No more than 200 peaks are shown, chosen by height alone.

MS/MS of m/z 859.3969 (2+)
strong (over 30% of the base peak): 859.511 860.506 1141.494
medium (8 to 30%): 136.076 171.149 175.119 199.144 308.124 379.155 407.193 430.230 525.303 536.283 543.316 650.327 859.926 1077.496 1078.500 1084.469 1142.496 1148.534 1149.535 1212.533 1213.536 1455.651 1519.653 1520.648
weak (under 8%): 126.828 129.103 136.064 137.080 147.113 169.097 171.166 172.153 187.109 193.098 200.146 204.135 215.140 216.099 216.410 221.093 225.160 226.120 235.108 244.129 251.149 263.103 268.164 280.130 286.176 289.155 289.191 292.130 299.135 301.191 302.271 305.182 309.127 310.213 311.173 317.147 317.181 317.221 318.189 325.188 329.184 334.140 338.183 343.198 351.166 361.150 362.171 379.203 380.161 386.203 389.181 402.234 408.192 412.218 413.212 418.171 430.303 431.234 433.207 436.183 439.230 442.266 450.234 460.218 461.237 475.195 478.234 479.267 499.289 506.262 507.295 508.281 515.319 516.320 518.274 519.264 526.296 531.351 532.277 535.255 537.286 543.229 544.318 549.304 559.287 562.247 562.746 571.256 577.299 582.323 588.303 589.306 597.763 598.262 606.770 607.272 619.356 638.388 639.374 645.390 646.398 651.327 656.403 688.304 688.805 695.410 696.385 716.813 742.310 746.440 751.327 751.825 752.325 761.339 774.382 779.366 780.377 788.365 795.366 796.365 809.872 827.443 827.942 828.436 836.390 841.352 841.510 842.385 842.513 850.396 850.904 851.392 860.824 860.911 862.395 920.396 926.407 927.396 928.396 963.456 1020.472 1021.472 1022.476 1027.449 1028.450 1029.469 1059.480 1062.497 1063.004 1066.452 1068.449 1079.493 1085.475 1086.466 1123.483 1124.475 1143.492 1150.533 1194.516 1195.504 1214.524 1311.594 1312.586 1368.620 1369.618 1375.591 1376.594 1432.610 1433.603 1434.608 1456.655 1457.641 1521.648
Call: VVSGYAGGTM(ox)ENPTYR
Confidence in the match: confident
Molecular formula: C73H112N20O26S
Monoisotopic mass: 1716.7777 Da
Precursor error: +0.9 ppm
Bonds covered: 14 of 15
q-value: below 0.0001
Protein match: peptide-methionine (S)-S-oxide reductase (MSRA, D7FQ21)
Protein positions: 92-107
Stretches of unproven order: none
Matched peaks: Y immonium = 136.076, Y immonium 13C = 137.080, int VS-H2O = 169.097, a2 = 171.149, a2 13C = 172.153, y1 = 175.119, int VS = 187.109, int GY-CO = 193.098, b2 = 199.144, b2 13C = 200.146, int GGT = 216.099, int GY = 221.093, int VSG-H2O = 226.120, int YA = 235.108, int VSG = 244.129, b3-H2O = 268.164, b3 = 286.176, int GYA = 292.130, int SGY = 308.124, int SGY 13C = 309.127, b4-H2O = 325.188, y2 = 338.183, b4 = 343.198, int PTY = 362.171, int VSGY = 407.193, y3 = 439.230, b5 = 506.262, y4-H2O = 518.274, y4 = 536.283, y4 13C = 537.286, a6 = 549.304, b6-H2O = 559.287, y10-H2O²⁺ = 562.247, y10-H2O²⁺ 13C = 562.746, y10²⁺ = 571.256, b6 = 577.299, y11-H2O²⁺ = 597.763, y11-H2O²⁺ 13C = 598.262, y11²⁺ = 606.770, y11²⁺ 13C = 607.272, y5 = 650.327, y5 13C = 651.327, y12²⁺ = 688.304, y12²⁺ 13C = 688.805, y13²⁺ = 716.813, y14-H2O²⁺ = 751.327, y14-H2O²⁺ 13C = 751.825, y14-H2O²⁺ 13C2 = 752.325, b9-H2O = 774.382, y6 = 779.366, y6 13C = 780.377, parent-H2O²⁺ = 850.396, parent-H2O²⁺ 13C = 850.904, y7 = 926.407, y8-CH4SO = 963.456, y9-CH4SO = 1020.472, y9-CH4SO 13C = 1021.472, y9-CH4SO 13C2 = 1022.476, y8 = 1027.449, y8 13C = 1028.450, y10-CH4SO = 1077.496, y10-CH4SO 13C = 1078.500, y9 = 1084.469, y9 13C = 1085.475, y10-H2O = 1123.483, y10 = 1141.494, y10 13C = 1142.496, y10 13C2 = 1143.492, y11-CH4SO = 1148.534, y11-CH4SO 13C = 1149.535, y11-CH4SO 13C2 = 1150.533, y11-H2O = 1194.516, y11-NH3 = 1195.504, y11 = 1212.533, y11 13C = 1213.536, y12-CH4SO = 1311.594, y12-CH4SO 13C = 1312.586, y13-CH4SO = 1368.620, y13-CH4SO 13C = 1369.618, y12 = 1375.591, y12 13C = 1376.594, y13 = 1432.610, y13 13C = 1433.603, y13 13C2 = 1434.608, y14-CH4SO = 1455.651, y14-CH4SO 13C = 1456.655, y14 = 1519.653, y14 13C = 1520.648, y14 13C2 = 1521.648

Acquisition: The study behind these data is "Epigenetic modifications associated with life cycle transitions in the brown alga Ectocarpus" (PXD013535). Origin (species): Ectocarpus siliculosus. The digestion used trypsin. Instrument = Q Exactive HF-X; fragmentation = HCD.